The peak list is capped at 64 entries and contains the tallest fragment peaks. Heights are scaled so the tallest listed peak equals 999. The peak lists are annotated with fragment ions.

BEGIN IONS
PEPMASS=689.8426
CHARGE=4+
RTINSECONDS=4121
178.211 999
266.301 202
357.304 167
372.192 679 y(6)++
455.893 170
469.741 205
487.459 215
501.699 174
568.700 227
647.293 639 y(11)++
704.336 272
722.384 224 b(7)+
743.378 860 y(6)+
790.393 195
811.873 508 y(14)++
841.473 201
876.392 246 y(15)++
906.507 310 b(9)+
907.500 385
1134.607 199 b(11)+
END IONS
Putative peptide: SAAEHLLLAVESELSSFNDPGERER (0.90)
PTMs: none
Elemental formula: C117H186N34O43
Monoisotopic mass: 2755.3413 Da
Bond coverage: 6 of 24

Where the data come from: Taxonomy: Mycolicibacterium smegmatis. Digestion of the proteins employed trypsin. For these measurements the instrument was Orbitrap Fusion Lumos and fragmentation was done by HCD.